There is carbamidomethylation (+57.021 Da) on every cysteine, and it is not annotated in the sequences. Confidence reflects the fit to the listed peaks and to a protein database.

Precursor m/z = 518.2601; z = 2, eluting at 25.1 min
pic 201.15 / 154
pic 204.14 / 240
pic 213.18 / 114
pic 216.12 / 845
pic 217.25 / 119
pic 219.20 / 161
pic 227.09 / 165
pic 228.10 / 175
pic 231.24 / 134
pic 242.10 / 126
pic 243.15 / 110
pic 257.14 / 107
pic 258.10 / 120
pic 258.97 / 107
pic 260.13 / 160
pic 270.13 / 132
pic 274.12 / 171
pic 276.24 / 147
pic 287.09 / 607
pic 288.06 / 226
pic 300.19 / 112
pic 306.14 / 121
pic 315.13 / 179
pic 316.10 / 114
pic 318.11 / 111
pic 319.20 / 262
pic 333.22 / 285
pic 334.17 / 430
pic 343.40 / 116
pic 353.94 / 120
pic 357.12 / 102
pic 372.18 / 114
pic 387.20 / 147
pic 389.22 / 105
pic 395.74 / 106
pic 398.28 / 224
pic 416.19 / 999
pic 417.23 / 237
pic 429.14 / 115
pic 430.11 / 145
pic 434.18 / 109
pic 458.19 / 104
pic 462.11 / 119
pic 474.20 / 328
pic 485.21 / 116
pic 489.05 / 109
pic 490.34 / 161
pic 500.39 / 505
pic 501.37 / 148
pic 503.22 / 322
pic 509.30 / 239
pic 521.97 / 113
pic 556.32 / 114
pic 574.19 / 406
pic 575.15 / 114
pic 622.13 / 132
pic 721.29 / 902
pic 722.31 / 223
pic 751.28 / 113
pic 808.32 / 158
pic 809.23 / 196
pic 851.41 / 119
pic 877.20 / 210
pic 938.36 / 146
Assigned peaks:
204.14 y2 +GK
319.20 y3 +N[Deamidated]
416.19 y4 +P
503.22 y5 +S
574.19 y6 +A
721.29 y7 +F
216.12 b3 +SAG
315.13 b4 +V
485.21 y5-H2O
509.30 parent-H2O(2+)
417.23 y4+i
575.15 y6+i
722.31 y7+i
Likeliest peptide: SAGVFASPN[Deamidated]GK 95%
Modifications: deamidation on N9 | Calculated monoisotopic mass: 1034.5033 Da | Precursor error: +2.3 ppm | Share of listed intensity explained: 38% | Cleavages seen: 7 of 10 | Protein match: Protein-arginine-phosphatase (ywlE, P39155) | Precursor neutral mass: 1034.506 Da | Order not fixed by the main ion series: S1-G3, G10-K11

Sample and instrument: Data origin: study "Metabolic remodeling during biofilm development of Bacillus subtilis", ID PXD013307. Biological source: Bacillus subtilis subsp. subtilis NCIB 3610 = ATCC 6051 = DSM 10. Experimental condition: strain: NCIB 3610; material: pellicle biofilm cells; time: 32 h. The protease here was trypsin. Method used for fragmentation: HCD. Fragment masses are of low resolution, good to about 0.5 m/z.